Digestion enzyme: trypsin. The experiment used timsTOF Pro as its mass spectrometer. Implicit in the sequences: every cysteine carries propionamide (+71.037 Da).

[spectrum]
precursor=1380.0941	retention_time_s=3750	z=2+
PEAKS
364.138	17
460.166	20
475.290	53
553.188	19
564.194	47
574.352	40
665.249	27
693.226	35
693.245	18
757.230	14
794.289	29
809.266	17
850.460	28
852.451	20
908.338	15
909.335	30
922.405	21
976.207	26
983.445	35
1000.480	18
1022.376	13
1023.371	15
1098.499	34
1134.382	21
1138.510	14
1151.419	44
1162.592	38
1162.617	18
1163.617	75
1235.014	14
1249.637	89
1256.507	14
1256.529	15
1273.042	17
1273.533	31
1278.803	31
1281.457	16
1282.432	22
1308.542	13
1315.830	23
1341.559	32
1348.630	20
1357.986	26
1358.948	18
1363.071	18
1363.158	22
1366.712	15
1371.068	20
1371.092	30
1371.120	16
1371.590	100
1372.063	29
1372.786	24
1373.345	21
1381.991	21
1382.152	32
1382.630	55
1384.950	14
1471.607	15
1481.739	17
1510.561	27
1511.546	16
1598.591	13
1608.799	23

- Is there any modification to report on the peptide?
  Yes, the peptide is modified: oxidation on M3.

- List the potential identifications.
  1) DVM(+15.99)SDETNNEETESPSQEFVNITK [firm, 99%]

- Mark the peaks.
  475.290 [y4] | 574.352 [y5] | 850.460 [y7] | 1162.617 [y10] | 1249.637 [y11] | 1608.799 [y14] | 983.445 [y17++] | 1098.499 [y19++] | 1273.042 [y22++] | 564.194 [b5] | 693.245 [b6] | 794.289 [b7] | 908.338 [b8] | 1022.376 [b9] | 1151.419 [b10] | 1510.561 [b13] | 1134.382 [b10-NH3] | 665.249 [a6] | 1371.092 [precursor-H2O++] | 1371.590 [precursor-NH3++] | 460.166 [int. DETN] | 1023.371 [b9 M+1] | 1273.533 [y22++ M+1]

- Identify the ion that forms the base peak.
  m/z 1371.590 is due to precursor-NH3++, that is, the whole peptide after loss of ammonia.

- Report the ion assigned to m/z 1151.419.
  The signal at m/z 1151.419 is annotated b10: the first 10 residues (DVMSDETNNE), charge 1+.

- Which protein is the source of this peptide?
  Microtubule-associated protein 1B (MAP1B, P46821), residues 1141 to 1164.